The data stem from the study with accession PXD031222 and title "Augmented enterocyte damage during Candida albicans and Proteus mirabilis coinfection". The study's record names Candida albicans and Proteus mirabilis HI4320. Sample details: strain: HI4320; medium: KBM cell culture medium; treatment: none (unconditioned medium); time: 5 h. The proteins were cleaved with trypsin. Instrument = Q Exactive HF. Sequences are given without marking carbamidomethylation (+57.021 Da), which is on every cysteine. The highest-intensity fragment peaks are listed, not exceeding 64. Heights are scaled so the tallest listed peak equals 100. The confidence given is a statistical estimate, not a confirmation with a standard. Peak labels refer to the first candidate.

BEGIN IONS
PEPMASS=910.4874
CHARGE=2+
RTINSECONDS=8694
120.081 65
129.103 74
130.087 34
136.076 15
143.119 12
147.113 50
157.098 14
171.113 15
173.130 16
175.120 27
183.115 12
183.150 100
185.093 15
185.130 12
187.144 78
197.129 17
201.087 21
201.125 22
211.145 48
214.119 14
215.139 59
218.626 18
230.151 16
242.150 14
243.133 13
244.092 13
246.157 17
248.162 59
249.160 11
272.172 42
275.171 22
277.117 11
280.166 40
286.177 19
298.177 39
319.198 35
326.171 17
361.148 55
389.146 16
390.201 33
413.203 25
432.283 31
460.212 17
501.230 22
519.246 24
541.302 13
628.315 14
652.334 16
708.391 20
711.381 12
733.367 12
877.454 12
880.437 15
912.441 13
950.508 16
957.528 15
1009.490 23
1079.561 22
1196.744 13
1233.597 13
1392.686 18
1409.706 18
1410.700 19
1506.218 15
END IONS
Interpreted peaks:
* 147.113 = y1
* 248.162 = y2
* 319.198 = y3
* 432.283 = y4
* 708.391 = y6
* 950.508 = y8
* 1079.561 = y9
* 1409.706 = y12
* 201.125 = b2
* 298.177 = b3
* 129.103 = y1-H2O
* 130.087 = y1-NH3
* 230.151 = y2-H2O
* 1392.686 = y12-NH3
* 183.115 = b2-H2O
* 280.166 = b3-H2O
* 173.130 = a2
* 286.177 = internal LAT
* 390.201 = internal EFL
* 413.203 = internal PISD
* 519.246 = internal IEEF
* 541.302 = internal PISDK
* 120.081 = Imm-F
* 1410.700 = y12 iso1
Top candidate: ISPISDKEIEEFLATK
Confidence: confident, 99%
Also possible: -
Mods: none
Monoisotopic mass: 1818.9615 Da
Precursor error: -0.7 ppm
Backbone bonds with an ion: 10 of 15
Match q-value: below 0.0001
Measured neutral mass: 1818.960 Da